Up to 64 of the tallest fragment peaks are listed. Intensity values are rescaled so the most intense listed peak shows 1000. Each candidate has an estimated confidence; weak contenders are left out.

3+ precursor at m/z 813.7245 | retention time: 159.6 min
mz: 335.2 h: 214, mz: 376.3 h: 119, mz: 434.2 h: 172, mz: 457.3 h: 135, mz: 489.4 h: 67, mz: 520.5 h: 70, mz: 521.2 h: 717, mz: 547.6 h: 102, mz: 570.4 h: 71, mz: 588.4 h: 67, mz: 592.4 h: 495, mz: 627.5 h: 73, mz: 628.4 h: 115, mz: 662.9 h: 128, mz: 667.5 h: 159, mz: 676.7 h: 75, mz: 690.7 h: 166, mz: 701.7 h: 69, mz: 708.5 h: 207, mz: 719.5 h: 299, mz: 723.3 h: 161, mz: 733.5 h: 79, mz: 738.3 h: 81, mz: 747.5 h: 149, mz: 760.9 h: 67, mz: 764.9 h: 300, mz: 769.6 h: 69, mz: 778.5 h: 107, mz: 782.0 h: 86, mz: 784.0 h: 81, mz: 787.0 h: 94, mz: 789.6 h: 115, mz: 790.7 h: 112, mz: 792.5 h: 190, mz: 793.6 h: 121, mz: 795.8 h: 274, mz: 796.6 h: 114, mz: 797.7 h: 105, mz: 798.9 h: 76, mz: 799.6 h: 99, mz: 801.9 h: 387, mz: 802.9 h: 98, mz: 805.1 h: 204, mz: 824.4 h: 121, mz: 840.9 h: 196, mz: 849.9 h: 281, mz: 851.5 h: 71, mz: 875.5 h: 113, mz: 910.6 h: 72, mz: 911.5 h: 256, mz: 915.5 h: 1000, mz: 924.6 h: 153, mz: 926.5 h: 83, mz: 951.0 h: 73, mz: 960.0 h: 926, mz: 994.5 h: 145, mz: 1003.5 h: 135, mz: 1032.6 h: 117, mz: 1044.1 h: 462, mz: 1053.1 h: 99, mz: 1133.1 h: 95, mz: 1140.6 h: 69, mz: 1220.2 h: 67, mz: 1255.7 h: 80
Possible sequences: {"(+229.16)-NLPIENT(+27.99)TDC(+57.02)LSTMASVC(+57.02)R": 0.45, "(+229.16)-NLPIENTT(+27.99)DC(+57.02)LSTMASVC(+57.02)R": 0.45}
Localization is not certain.
Protein: CYFIP-related Rac1 interactor B (CYRIB, Q9NUQ9); Residues: 214-232; Precursor neutral mass: 2438.152 Da
Fragment ions (best match):
335.2  y2+
434.2  y3+
521.2  y4+
592.4  y5+
723.3  y6+
824.4  y7+
911.5  y8+
457.3  b2+
667.5  b4+
910.6  b6+
520.5  b7++
1140.6  b8+
1255.7  b9+
628.4  b9++
708.5  b10++
764.9  b11++
924.6  b14++
960.0  b15++
1003.5  b16++
1053.1  b17++
1133.1  b18++
778.5  b5-H2O+
799.6  b12-H2O++
849.9  b13-H2O++
915.5  b14-H2O++
951.0  b15-H2O++
994.5  b16-H2O++
1044.1  b17-H2O++

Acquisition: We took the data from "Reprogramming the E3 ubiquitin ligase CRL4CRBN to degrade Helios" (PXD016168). The sample was obtained from Homo sapiens. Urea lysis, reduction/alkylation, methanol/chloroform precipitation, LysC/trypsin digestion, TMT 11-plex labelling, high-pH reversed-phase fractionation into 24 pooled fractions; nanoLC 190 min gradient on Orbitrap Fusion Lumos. Sample details: run type: fraction series; strain: Jurkat; material: cells; health: T-cell acute lymphoblastic leukemia cell line; time: 4 hours; tmt channels: vehicle (DMSO) x3, ALV1 1 µM, ALV2 1 µM; fraction: 24. The peptides result from digestion with trypsin. Spectra were acquired by CID fragmentation; the instrument was Orbitrap Fusion Lumos. Fragment masses are of low resolution, good to about 0.5 m/z.